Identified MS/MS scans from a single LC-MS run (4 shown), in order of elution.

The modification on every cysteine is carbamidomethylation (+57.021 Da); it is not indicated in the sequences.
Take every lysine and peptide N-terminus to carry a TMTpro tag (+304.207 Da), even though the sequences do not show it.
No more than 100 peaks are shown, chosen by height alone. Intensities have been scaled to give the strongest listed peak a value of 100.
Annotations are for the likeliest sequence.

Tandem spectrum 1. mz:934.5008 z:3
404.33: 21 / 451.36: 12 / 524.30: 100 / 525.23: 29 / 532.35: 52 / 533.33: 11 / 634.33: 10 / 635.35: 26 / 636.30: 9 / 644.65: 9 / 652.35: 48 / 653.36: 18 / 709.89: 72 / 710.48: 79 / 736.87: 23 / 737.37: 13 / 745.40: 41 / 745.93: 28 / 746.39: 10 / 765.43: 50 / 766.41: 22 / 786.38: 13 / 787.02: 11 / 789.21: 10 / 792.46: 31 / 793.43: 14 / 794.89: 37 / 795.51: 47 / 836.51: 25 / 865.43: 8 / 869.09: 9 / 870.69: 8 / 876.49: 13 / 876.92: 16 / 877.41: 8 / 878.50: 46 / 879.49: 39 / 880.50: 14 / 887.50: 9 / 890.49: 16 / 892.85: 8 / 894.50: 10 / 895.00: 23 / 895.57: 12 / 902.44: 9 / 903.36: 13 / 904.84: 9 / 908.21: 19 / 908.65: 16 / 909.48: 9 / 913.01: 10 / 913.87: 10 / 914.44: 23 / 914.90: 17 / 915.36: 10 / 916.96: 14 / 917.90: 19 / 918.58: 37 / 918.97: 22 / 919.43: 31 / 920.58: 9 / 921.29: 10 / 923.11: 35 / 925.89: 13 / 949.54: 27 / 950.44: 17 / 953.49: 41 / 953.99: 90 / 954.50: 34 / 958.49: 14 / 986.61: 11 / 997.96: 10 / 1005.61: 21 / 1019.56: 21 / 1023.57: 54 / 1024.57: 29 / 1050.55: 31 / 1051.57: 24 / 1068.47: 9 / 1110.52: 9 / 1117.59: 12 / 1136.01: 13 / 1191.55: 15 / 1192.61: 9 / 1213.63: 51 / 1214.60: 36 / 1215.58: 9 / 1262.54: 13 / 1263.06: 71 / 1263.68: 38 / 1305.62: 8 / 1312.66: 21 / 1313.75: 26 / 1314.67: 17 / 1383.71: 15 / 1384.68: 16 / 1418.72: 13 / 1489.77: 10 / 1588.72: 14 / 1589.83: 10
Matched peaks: y4+ 524.30, y5+ 652.35, y6+ 765.43, y7+ 878.50, y8+ 949.54, y9+ 1050.55, y10+ 1213.63, y11+ 1312.66, y12+ 1383.71, b1+ 404.33, b2+ 532.35, b4+ 792.46, b7+ 1023.57, b9+ 1191.55, b10+ 1305.62, b11+ 1418.72, b11++ 709.89, b12+ 1489.77, b12++ 745.40, b13++ 794.89, b14++ 876.49, y5-H2O+ 634.33, y19++ or b7-H2O+ 1005.61, y4+ isotope 525.23, b2+ isotope 533.33, y5+ isotope 653.36, y6+ isotope 766.41, b4+ isotope 793.43, y8+ isotope 950.44, b7+ isotope 1024.57, y9+ isotope 1051.57, b9+ isotope 1192.61, y10+ isotope 1214.60, y12+ isotope 1384.68
Call: VQPYSGSPANLAVYTALLQPHDR (confidence 99%)

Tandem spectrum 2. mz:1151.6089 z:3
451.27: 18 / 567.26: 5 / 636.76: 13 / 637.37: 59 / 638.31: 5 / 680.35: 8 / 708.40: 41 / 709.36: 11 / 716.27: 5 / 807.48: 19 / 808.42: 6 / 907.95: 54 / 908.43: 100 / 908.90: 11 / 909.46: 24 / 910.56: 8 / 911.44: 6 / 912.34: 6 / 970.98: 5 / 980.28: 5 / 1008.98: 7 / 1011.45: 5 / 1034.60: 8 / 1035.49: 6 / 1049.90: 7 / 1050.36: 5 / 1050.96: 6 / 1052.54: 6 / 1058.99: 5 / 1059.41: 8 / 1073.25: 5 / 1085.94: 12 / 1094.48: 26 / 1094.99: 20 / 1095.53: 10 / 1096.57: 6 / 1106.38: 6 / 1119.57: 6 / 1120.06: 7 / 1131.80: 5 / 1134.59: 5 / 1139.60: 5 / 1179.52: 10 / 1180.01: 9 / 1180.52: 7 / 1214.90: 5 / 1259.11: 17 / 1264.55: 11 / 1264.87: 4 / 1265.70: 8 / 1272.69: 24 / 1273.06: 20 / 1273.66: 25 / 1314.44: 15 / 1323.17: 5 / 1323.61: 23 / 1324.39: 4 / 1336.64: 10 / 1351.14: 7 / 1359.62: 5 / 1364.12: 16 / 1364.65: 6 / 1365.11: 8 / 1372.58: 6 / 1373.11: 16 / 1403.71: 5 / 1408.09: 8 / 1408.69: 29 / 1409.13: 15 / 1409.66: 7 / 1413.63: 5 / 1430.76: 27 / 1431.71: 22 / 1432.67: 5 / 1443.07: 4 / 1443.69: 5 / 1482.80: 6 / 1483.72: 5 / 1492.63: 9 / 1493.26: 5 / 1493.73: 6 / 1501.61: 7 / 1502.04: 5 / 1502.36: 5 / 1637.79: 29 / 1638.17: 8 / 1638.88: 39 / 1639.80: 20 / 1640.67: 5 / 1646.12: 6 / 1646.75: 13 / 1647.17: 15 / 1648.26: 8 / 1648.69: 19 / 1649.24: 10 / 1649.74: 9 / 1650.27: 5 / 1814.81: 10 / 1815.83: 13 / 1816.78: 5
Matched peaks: y1+ 451.27, y2+ 637.37, y3+ 708.40, y4+ 807.48, y5+ 908.43, y13+ 1637.79, y17++ 1011.45, y23++ 1336.64, b2+ 567.26, b3+ 680.35, b8+ 1272.69, b8++ 636.76, b9+ 1359.62, b10+ 1430.76, b14+ 1814.81, b14++ 907.95, b18++ 1059.41, b19++ 1094.99, b21++ 1179.52, b22++ 1273.06, b23++ 1323.61, b24++ 1373.11, b25++ 1408.69, y7-NH3+ 1134.59, b16-H2O++ 970.98, b24-NH3++ or b24-H2O++ 1364.12, y2+ isotope 638.31, y3+ isotope 709.36, y4+ isotope 808.42, b10+ isotope 1431.71, b14+ isotope 1815.83
Call: YVLTGRYDSAPATDGSGTALGWTVAWK via the M+1 peak (confidence 99%)

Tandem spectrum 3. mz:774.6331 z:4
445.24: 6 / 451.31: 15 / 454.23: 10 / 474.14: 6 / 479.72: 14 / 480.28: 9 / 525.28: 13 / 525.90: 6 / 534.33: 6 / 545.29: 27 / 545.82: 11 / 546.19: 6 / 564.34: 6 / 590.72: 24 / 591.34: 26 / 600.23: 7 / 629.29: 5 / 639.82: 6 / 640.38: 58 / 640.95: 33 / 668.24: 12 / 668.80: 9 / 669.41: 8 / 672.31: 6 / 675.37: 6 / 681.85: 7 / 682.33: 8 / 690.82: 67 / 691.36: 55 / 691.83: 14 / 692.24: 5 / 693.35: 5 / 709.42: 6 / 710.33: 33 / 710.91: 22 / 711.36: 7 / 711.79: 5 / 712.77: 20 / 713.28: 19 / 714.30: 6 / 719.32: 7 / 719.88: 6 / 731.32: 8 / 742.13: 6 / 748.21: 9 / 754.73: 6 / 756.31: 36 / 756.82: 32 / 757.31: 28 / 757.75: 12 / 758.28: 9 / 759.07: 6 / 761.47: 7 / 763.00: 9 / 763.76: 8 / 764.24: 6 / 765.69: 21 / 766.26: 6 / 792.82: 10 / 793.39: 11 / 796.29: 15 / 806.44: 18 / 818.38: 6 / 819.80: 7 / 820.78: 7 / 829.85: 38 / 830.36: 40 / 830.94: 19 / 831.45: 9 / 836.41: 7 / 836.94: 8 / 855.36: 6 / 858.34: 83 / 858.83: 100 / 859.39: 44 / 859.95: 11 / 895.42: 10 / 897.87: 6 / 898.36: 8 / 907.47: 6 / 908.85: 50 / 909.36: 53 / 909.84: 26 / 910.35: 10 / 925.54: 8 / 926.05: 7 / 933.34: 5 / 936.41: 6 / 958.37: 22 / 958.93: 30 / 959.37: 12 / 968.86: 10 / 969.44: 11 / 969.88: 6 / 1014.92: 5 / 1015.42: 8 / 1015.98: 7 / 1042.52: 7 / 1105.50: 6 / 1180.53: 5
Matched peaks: y4+ 668.24, y5+ 796.29, y6+ 895.42, y7+ 1042.52, y12++ 756.31, y13++ 830.36, y14++ 858.83, y15++ 909.36, y16++ 958.93, b4+ 693.35, b5+ 806.44, b6+ 907.47, b8+ 1180.53, b12++ 793.39, b4-H2O+ 675.37, a3+ 564.34
Call: ESATITCLVTGFSPADVFVQW[+31.9898]M[+15.9949]QR (confidence 85%)

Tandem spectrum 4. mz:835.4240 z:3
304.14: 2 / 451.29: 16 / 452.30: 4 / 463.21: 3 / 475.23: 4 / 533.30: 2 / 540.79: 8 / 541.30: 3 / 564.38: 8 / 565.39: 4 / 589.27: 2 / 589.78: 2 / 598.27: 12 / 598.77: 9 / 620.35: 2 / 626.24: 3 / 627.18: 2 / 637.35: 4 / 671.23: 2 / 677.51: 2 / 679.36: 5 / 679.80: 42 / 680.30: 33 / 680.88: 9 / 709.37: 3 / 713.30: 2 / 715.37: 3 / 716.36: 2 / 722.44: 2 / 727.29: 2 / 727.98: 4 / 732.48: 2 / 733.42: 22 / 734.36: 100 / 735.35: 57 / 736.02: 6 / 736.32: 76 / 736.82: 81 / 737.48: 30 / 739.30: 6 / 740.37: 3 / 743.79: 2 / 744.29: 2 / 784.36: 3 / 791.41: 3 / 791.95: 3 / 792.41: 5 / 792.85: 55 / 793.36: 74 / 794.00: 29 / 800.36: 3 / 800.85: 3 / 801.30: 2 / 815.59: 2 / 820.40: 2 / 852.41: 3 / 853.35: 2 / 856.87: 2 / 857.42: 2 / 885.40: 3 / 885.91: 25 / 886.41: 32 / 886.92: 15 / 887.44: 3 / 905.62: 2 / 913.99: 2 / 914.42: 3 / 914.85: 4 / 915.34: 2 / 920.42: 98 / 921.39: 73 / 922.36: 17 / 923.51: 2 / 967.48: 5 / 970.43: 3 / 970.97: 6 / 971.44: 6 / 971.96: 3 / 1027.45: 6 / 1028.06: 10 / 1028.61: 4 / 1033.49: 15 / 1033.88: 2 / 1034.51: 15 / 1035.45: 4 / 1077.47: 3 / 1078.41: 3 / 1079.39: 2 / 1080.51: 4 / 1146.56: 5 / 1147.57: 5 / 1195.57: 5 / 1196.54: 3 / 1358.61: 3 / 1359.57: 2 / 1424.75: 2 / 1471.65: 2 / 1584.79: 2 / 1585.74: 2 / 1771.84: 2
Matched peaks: y2+ 304.14, y3+ 451.29, y4+ 637.35, y5+ 734.36, y6+ 920.42, y7+ 1033.49, y8+ 1146.56, y10+ 1424.75, y13+ 1771.84, b3+ 533.30, b4+ 620.35, b5+ 733.42, b6+ 820.40, b7+ 967.48, b8+ 1080.51, b8++ 540.79, b9+ 1195.57, b9++ 598.27, b10+ 1358.61, b10++ 679.80, b11+ 1471.65, b11++ 736.82, b12+ 1584.79, b12++ 793.36, b13++ 885.91, y16-H2O++ 1034.51, b5-H2O+ 715.37, y3+ isotope 452.30, y5+ isotope 735.35, y6+ isotope 921.39, b9+ isotope 1196.54, b10+ isotope 1359.57, b12+ isotope 1585.74
Call: GGNSISM[+15.9949]IDYLIWPWFER (confidence 99%)

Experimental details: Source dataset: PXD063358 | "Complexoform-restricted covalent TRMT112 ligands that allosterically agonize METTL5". The origin of the sample is Homo sapiens. Chemical proteomic (activity-based protein profiling) study of bicyclopyrrolidine acrylamide stereoprobes to find proteins they engage stereoselectively in human cancer cells, leading to a TRMT112 ligand that acts only in the METTL5 complex. These runs are fractions of one TMT multiplex from protein-directed ABPP in Ramos cells pretreated with non-alkyne competitors or DMSO and then with stereomatched alkyne probes. The digesting enzyme was trypsin. The method of fragmentation was CID. Fragments were measured at unit resolution, so match them within 0.5 m/z.